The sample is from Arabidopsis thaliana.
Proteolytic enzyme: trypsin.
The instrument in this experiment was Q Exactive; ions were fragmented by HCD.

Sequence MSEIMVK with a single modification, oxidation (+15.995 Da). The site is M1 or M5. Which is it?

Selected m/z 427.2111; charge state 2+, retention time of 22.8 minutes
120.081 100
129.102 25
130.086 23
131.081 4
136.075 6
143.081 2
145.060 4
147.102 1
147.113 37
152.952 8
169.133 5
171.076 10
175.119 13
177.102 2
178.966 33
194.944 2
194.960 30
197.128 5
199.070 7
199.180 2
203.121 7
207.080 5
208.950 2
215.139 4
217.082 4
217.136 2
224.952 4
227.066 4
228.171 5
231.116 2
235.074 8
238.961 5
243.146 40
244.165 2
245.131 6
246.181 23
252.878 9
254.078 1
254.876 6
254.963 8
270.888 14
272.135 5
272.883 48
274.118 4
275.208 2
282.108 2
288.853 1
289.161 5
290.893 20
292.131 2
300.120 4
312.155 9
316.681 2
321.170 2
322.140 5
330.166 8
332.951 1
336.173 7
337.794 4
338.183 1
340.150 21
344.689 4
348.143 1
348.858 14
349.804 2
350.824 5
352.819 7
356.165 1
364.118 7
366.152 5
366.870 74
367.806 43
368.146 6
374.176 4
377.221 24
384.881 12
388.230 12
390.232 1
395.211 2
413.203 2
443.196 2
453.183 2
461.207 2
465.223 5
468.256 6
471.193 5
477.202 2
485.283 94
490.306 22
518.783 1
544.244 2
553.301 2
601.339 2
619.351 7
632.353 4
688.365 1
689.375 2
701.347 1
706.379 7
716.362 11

There is a fit between b2 at 235.074, y3 at 377.221 and y4 at 490.306 and M1, and none between b2 at 235.074, y3 at 377.221 and y4 at 490.306 and M5. Result: site M1, M[+15.9949]SEIMVK.

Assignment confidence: confident, 99%
Marked peaks: 129.102 is y1-H2O; 130.086 is y1-NH3; 147.113 is y1; 171.076 is b2-CH4SO; 207.080 is a2; 228.171 is y2-H2O; 235.074 is b2; 246.181 is y2; 300.120 is b3-CH4SO; 344.689 is y6-H2O++; 364.118 is b3; 377.221 is y3; 395.211 is p-CH4SO++; 413.203 is b4-CH4SO; 477.202 is b4; 490.306 is y4; 544.244 is b5-CH4SO; 601.339 is y5-H2O; 619.351 is y5; 688.365 is y6-H2O; 706.379 is y6